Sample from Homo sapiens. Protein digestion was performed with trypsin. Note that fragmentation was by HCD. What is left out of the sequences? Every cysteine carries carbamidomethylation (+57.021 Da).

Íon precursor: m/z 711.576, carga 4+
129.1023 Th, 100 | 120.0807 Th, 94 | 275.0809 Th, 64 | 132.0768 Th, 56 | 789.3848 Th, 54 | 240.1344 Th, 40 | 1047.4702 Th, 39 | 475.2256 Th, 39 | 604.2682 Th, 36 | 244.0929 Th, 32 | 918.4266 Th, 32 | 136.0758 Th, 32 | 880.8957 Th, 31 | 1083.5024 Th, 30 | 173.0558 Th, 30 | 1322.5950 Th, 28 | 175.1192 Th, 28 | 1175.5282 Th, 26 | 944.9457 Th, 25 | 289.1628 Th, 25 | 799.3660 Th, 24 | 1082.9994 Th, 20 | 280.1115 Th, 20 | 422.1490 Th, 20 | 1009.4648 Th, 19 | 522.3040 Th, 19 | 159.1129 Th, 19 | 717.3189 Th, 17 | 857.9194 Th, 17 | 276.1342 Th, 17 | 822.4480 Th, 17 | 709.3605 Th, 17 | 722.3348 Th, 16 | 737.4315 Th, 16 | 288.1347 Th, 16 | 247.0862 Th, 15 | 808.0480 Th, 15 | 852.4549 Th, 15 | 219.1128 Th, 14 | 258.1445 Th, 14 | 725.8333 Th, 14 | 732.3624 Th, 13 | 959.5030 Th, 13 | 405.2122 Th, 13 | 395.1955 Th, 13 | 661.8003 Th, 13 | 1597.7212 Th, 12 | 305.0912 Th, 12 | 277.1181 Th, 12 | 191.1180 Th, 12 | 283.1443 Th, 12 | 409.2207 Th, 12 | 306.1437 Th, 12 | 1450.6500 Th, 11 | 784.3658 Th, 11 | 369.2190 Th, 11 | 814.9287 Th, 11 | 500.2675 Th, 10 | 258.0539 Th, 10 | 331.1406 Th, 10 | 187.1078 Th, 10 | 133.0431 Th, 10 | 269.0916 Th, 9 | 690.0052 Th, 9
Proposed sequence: NCFASVFEKYFQFQEEGKEGENR (99%)
Mods: only the fixed ones
Chemical formula: C126H179N33O41S
Monoisotopic mass: 2842.2657 Da
Bond coverage: 19 of 22
Source protein: Actin-related protein 2/3 complex subunit 2 (ARPC2, O15144)
Protein positions: 119-141
Organism: Homo sapiens
Precursor neutral mass: 2842.275 Da
Order not fixed by the main ion series: N1-C2, S5-V6, G20-E21
Ions assigned: 120.0807 (immonium F), 133.0431 (immonium C(cam)), 136.0758 (immonium Y), 159.1129 (int(SV-CO)), 175.1192 (y1), 187.1078 (int(SV)), 191.1180 (int(FA-CO)), 219.1128 (int(FA)), 240.1344 (int(EK-H2O)), 244.0929 (int(EN)), 247.0862 (a2), 258.0539 (b2-NH3), 258.1445 (int(EK)), 275.0809 (b2), 276.1342 (int(FQ)), 277.1181 (int(FE)), 288.1347 (int(FAS-H2O)), 289.1628 (y2), 306.1437 (int(FAS)), 395.1955 (y7^2+), 405.2122 (int(FEK)), 422.1490 (b3), 475.2256 (y4), 604.2682 (y5), 661.8003 (y11^2+), 717.3189 (y12-NH3^2+), 722.3348 (y17^3+), 725.8333 (y12^2+), 732.3624 (y6), 784.3658 (y19^3+), 789.3848 (y7), 799.3660 (y13^2+), 808.0480 (y20^3+), 880.8957 (y14^2+), 918.4266 (y8), 944.9457 (y15^2+), 1009.4648 (y16^2+), 1047.4702 (y9), 1082.9994 (y17^2+), 1083.5024 (y17^2+ iso1), 1175.5282 (y10), 1322.5950 (y11), 1450.6500 (y12), 1597.7212 (y13)